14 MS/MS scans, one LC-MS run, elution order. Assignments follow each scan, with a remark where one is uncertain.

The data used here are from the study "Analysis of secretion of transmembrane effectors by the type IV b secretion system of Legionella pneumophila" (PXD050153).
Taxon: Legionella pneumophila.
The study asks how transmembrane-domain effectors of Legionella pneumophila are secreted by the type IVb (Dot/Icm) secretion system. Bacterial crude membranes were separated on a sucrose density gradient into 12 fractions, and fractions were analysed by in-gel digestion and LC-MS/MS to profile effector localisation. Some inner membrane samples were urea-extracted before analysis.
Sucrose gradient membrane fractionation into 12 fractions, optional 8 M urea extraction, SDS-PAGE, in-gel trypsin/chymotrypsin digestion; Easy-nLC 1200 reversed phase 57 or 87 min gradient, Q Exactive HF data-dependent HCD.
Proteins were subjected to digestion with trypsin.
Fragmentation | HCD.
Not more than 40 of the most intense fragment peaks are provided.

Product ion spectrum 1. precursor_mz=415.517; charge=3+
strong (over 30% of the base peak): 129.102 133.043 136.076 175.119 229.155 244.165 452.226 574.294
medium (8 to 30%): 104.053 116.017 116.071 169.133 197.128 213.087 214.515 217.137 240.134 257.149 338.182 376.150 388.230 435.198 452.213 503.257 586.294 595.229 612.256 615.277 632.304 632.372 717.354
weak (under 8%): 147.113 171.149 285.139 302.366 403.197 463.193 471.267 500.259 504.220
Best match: EKPDYC[Carbamidomethyl]NYR
Probability correct: 99%
Modified residues: carbamidomethylation on C6; Calculated mass: 1243.5292 Da; Share of listed intensity explained: 49%; Bond coverage: 4 of 8; Termini: one end was not made by the enzyme
Fragment assignments:
  133.043 imm. C(cam)
  136.076 imm. Y
  175.119 y(1)
  213.087 int(PD)
  240.134 b(2)-H2O
  338.182 y(2)
  376.150 int(PDY)
  435.198 y(3)-NH3
  452.213 b(4)-H2O
  452.226 y(3)
  595.229 y(4)-NH3
  612.256 y(4)
  615.277 b(5)-H2O

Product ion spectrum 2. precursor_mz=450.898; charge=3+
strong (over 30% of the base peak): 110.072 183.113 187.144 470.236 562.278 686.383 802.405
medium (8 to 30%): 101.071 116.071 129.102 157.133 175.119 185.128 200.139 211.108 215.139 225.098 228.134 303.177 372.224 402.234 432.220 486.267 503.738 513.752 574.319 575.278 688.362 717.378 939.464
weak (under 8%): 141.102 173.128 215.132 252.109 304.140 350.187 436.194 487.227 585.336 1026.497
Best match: INPSHNLE[Methyl]EQR
Probability correct: 90%
Modified residues: methylation on E8; Calculated mass: 1349.6688 Da; Share of listed intensity explained: 47%; Bond coverage: 9 of 10
Fragment assignments:
  101.071 imm. Q
  110.072 imm. H
  175.119 y(1)
  200.139 a(2)
  211.108 b(2)-NH3
  225.098 int(SH)
  228.134 b(2)
  252.109 int(HN)
  303.177 y(2)
  432.220 y(3)
  436.194 int(NPSH)
  470.236 y(7)++
  513.752 y(8)++
  562.278 y(9)++
  575.278 y(4)
  688.362 y(5)
  802.405 y(6)
  939.464 y(7)
  1026.497 y(8)

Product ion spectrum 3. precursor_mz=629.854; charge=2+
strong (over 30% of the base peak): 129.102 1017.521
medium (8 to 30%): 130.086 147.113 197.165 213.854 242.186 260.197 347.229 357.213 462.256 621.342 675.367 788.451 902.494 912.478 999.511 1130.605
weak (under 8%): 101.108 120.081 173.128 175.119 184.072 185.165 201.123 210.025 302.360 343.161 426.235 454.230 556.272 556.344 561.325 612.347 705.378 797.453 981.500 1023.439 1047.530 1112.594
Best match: KIDNINVDSIK
Probability correct: 99%
Modified residues: none; Calculated mass: 1257.6929 Da; Share of listed intensity explained: 83%; Bond coverage: 10 of 10; Termini: one end was not made by the enzyme
Fragment assignments:
  101.108 a(1)
  129.102 y(1)-H2O
  130.086 y(1)-NH3
  147.113 y(1)
  173.128 int(SI-CO)
  201.123 int(SI)
  242.186 b(2)
  260.197 y(2)
  343.161 int(IDN)
  347.229 y(3)
  357.213 b(3)
  454.230 b(4)-NH3
  462.256 y(4)
  561.325 y(5)
  621.342 parent-NH3++
  675.367 y(6)
  788.451 y(7)
  797.453 b(7)
  902.494 y(8)
  912.478 b(8)
  981.500 b(9)-H2O
  999.511 b(9)
  1017.521 y(9)
  1112.594 b(10)
  1130.605 y(10)

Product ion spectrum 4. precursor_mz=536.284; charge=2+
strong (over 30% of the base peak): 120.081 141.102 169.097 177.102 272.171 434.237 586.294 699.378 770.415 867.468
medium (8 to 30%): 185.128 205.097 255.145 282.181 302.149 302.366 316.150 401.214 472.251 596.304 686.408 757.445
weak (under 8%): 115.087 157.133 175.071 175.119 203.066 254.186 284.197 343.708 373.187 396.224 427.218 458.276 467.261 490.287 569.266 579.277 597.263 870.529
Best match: GFPAINAEPR
Probability correct: 99%
Modified residues: none; Calculated mass: 1070.5509 Da; Share of listed intensity explained: 90%; Bond coverage: 8 of 9; Termini: one end was not made by the enzyme
Fragment assignments:
  120.081 imm. F
  141.102 int(PA-CO)
  157.133 int(AI-CO)
  169.097 int(PA)
  175.119 y(1)
  177.102 a(2)
  185.128 int(AI)
  205.097 b(2)
  255.145 y(2)-NH3
  272.171 y(2)
  282.181 int(PAI)
  302.149 b(3)
  373.187 b(4)
  396.224 int(PAIN)
  401.214 y(3)
  434.237 y(8)++
  467.261 int(PAINA)
  472.251 y(4)
  569.266 y(5)-NH3
  586.294 y(5)
  596.304 int(PAINAE)
  699.378 y(6)
  770.415 y(7)
  867.468 y(8)

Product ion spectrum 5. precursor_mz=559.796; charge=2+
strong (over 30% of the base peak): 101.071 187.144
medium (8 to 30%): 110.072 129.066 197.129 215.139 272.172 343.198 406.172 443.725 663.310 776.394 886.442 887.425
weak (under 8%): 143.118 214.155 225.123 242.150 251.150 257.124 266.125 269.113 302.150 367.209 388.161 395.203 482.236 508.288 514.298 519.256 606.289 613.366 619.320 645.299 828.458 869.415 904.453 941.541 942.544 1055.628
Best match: TIQLGSLHSY
Probability correct: 99%
Modified residues: none; Calculated mass: 1117.5768 Da; Share of listed intensity explained: 76%; Bond coverage: 7 of 9; Termini: one end was not made by the enzyme
Fragment assignments:
  101.071 imm. Q
  110.072 imm. H
  187.144 a(2)
  197.129 b(2)-H2O
  214.155 int(IQ-CO)
  215.139 b(2)
  242.150 int(IQ)
  251.150 int(LH)
  269.113 y(2)
  343.198 b(3)
  388.161 y(3)-H2O
  395.203 int(GSLH)
  406.172 y(3)
  443.725 y(8)-H2O++
  519.256 y(4)
  606.289 y(5)
  645.299 y(6)-H2O
  663.310 y(6)
  776.394 y(7)
  886.442 y(8)-H2O
  887.425 y(8)-NH3
  904.453 y(8)

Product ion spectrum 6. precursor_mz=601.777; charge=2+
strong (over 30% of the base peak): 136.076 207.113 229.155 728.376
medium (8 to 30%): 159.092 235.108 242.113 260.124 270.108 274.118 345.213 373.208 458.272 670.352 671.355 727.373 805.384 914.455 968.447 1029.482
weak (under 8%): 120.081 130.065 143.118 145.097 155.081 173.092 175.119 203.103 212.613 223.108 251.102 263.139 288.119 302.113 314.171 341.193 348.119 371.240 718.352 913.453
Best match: SFYSDPSRPF
Probability correct: 75%
Fragment assignments:
  120.081 imm. F
  136.076 imm. Y
  207.113 a(2)
  235.108 b(2)
  263.139 y(2)
  341.193 int(PSR)
  718.352 y(6)
  805.384 y(7)
  968.447 y(8)

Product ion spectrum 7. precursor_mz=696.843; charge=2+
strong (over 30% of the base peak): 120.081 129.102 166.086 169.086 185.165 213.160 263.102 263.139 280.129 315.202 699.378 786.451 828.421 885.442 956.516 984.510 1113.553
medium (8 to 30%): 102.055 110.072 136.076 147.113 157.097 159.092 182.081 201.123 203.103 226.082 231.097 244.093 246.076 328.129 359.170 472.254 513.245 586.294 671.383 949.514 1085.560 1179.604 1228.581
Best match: RSDLNIEGVENF
Probability correct: 99%
Modified residues: none; Calculated mass: 1391.6681 Da; Share of listed intensity explained: 57%; Bond coverage: 9 of 11; Termini: one end was not made by the enzyme
Fragment assignments:
  102.055 imm. E
  120.081 imm. F
  129.102 int(GV-CO)
  157.097 int(GV)
  166.086 y(1)
  226.082 int(EN-H2O)
  244.093 int(EN)
  263.102 y(2)-NH3
  280.129 y(2)
  359.170 b(3)
  472.254 b(4)
  586.294 b(5)
  671.383 a(6)
  699.378 b(6)
  828.421 b(7)
  885.442 b(8)
  956.516 a(9)
  984.510 b(9)
  1085.560 a(10)
  1113.553 b(10)

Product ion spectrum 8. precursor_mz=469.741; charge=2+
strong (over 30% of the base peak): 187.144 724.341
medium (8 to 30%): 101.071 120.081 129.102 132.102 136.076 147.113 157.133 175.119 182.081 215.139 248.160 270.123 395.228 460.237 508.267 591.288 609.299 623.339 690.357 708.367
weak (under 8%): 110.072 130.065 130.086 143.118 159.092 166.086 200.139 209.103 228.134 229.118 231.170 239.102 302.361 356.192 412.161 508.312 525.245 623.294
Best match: TITDFWR
Probability correct: 95%
Modified residues: none; Calculated mass: 937.4658 Da; Share of listed intensity explained: 47%; Bond coverage: 4 of 6; Termini: one end was not made by the enzyme
Fragment assignments:
  120.081 imm. F
  159.092 imm. W
  175.119 y(1)
  187.144 a(2)
  215.139 b(2)
  508.267 y(3)
  623.294 y(4)
  724.341 y(5)

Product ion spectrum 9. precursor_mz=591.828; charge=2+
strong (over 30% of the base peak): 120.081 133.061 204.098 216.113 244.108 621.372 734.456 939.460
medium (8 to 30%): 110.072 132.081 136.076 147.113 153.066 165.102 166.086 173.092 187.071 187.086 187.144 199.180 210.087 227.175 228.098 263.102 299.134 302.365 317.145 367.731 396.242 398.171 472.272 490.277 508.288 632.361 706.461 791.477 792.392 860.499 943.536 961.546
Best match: HGLSLLLGSTAN
Probability correct: 99%
Modified residues: none; Calculated mass: 1181.6404 Da; Share of listed intensity explained: 53%; Bond coverage: 6 of 11; Termini: one end was not made by the enzyme
Fragment assignments:
  110.072 imm. H
  133.061 y(1)
  173.092 int(TA)
  187.071 y(2)-NH3
  199.180 int(LL-CO)
  204.098 y(2)
  227.175 int(LL)
  317.145 int(GSTA)
  367.731 b(7)++
  396.242 b(8)++
  490.277 b(10)++
  508.288 b(5)
  621.372 b(6)
  706.461 a(7)
  734.456 b(7)
  791.477 b(8)
  860.499 b(9)-H2O
  961.546 b(10)-H2O

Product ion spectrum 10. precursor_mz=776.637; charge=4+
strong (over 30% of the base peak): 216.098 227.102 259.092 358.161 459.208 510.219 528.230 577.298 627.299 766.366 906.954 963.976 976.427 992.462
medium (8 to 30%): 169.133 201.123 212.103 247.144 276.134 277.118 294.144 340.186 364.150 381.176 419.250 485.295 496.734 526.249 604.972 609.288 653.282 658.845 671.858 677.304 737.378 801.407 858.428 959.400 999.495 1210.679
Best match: VNHAC[Carbamidomethyl]ALPELANPNQMLEVTSVNDRPGR with an M+1 precursor
Probability correct: 90%
Modified residues: carbamidomethylation on C5; Calculated mass: 3101.5135 Da; Share of listed intensity explained: 38%; Bond coverage: 11 of 27; Source protein: Cell division protein FtsA (ftsA, A0AAN5P865)
Fragment assignments:
  340.186 int(LPE)
  485.295 y(4)
  496.734 b(9)++
  604.972 y(16)+++
  653.282 b(6)
  671.858 y(12)++
  737.378 y(13)++
  766.366 b(7)
  801.407 y(14)++
  858.428 y(15)++
  906.954 y(16)++
  963.976 y(17)++
  992.462 b(9)
  999.495 y(18)++

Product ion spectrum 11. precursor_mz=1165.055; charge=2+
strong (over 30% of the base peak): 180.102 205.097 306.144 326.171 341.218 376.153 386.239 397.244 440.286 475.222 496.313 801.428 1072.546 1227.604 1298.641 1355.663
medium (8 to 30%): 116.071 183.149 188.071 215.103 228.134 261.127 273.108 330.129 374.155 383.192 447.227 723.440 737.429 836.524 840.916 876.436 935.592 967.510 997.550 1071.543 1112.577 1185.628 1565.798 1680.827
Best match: DFATC[Carbamidomethyl]DVAYVIGANDITNPAAK with an M+3 precursor
Probability correct: 30%
Close rivals: DFATC[Carbamidomethyl]DVAYVIGAN[Deamidated]DITNPAAK with an M+2 precursor (15%); DFATC[Carbamidomethyl]DVAYVIGANDITN[Deamidated]PAAK with an M+2 precursor (10%)
Either deamidation, or the instrument picked a heavier isotope.
Fragment assignments, assuming the first:
  306.144 a(3)
  386.239 y(4)
  1071.543 y(11)
  1072.546 y(11) isotope

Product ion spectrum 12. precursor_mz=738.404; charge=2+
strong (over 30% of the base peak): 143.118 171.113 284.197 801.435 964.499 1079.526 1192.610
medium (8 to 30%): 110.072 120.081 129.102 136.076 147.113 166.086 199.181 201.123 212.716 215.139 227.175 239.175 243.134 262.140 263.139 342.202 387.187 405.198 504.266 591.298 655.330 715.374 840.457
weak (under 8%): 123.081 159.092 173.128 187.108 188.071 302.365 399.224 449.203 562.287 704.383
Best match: GLLLDYPLSVE[Methyl]DK
Probability correct: 90%
Modified residues: methylation on E11; Calculated mass: 1474.7919 Da; Share of listed intensity explained: 81%; Bond coverage: 11 of 12; Source protein: Membrane protein insertase YidC (yidC, Q5ZR81)
Fragment assignments:
  129.102 y(1)-H2O
  136.076 imm. Y
  143.118 a(2)
  147.113 y(1)
  171.113 b(2)
  173.128 int(LS-CO)
  187.108 int(SV)
  199.181 int(LL-CO)
  201.123 int(LS)
  215.139 int(VE[Methyl]-CO)
  227.175 int(LL)
  243.134 int(VE[Methyl])
  262.140 y(2)
  284.197 b(3)
  342.202 int(LLD)
  387.187 y(3)-H2O
  405.198 y(3)
  504.266 y(4)
  591.298 y(5)
  655.330 int(PLSVE[Methyl]D)
  704.383 y(6)
  801.435 y(7)
  964.499 y(8)
  1079.526 y(9)
  1192.610 y(10)

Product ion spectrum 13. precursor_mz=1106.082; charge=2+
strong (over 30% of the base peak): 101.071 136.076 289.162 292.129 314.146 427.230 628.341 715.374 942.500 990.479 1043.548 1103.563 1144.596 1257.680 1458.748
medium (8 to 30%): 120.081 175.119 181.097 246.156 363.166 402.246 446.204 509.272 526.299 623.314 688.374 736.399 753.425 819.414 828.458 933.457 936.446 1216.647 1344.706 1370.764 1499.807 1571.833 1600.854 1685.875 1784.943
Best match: unknown

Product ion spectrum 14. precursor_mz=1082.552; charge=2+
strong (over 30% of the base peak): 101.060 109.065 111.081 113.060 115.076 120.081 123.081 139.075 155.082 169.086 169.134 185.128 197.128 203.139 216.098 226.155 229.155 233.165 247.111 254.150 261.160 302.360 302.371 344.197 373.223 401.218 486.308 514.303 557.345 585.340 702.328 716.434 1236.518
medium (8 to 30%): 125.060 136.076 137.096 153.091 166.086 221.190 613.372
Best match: NTEFEC[Carbamidomethyl]LNDLLVGPVFIAL
Probability correct: 60%
Fragment assignments:
  120.081 imm. F
  185.128 y(2)-H2O
  203.139 y(2)
  216.098 b(2)
  716.434 y(7)
  1236.518 b(10)